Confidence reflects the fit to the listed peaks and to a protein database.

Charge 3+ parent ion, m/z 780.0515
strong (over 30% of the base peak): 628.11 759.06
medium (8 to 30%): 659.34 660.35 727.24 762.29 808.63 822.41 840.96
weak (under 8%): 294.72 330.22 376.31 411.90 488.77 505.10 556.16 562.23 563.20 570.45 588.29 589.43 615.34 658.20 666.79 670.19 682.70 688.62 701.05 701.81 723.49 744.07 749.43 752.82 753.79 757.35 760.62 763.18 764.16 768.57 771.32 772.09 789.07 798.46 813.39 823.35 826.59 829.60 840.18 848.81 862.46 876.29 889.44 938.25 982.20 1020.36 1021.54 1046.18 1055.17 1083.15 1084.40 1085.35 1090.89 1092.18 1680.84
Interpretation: (+229.16)-RSDLQFYDM(+15.99)DYPGEK(+229.16) (secure, 99%)
Modified residues: a TMT 6/10/11-plex tag on the N-terminus, oxidation on M9 and a TMT 6/10/11-plex tag on K15 | Bonds covered: 8 of 14 | Protein: Eukaryotic translation initiation factor 3 subunit B (PRT1, P06103) | Residues: 573-587 | Measured neutral mass: 2337.133 Da | Order not fixed by the main ion series: R1-D3, L4-F6, Y7-D8, G13-E14
Fragment assignments: 376.31 y(1), 562.23 y(3), 659.34 y(4), 330.22 y(4)^2, 822.41 y(5), 1084.40 y(7), 588.29 b(3), 294.72 b(3)^2, 488.77 b(6)^2, 628.11 b(8)^2, 701.81 b(9)^2, 759.06 b(10)^2, 840.18 b(11)^2, 982.20 b(14)^2, 660.35 y(4) iso1, 823.35 y(5) iso1, 1085.35 y(7) iso1

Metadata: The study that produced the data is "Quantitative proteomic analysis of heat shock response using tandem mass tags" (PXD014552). Organism: Saccharomyces cerevisiae. Conditions of this sample: run type: fraction series; method: TMT 2-plex, multinotch SPS-MS3, Orbitrap Fusion; fraction: super-fraction 11. Fragment tolerance: 0.5 m/z.